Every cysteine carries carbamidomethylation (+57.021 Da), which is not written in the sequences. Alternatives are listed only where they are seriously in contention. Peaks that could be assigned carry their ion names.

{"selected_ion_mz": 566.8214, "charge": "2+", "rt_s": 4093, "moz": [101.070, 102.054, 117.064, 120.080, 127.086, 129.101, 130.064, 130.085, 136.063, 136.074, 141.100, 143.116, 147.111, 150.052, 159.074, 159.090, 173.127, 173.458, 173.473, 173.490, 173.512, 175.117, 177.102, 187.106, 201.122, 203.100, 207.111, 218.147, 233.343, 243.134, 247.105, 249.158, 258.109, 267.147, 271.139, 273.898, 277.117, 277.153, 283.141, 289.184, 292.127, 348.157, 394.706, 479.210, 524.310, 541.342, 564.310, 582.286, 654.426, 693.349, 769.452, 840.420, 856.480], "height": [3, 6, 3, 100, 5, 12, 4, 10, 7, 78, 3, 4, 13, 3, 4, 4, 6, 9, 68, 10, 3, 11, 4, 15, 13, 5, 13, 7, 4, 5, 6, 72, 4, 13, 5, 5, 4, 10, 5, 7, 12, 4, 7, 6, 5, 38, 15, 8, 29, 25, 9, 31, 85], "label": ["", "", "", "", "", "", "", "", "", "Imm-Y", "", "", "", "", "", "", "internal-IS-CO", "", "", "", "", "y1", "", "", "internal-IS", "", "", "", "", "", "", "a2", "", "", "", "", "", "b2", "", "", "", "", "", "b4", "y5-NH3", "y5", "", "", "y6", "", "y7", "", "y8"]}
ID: YISDIPGLVR (prob. 0.99)
Precursor error: -0.5 ppm
Intensity explained: 43%
Bond coverage: 5 of 9
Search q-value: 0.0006
Protein match: NADP-retinol dehydrogenase (ROHU_024203, A0A498MQK5)
Organism: Labeo rohita
Measured neutral mass: 1131.628 Da
Order taken from the database: Y1-I2, P6-V9

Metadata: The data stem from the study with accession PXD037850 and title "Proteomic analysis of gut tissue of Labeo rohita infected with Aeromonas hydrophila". The sample was obtained from Labeo rohita. Sample details: material: intestine tissue; treatment: vehicle (PBS injection); time: 48 hours post infection. Digestion protease: trypsin. Instrument used: Orbitrap Fusion. Fragmentation used: HCD.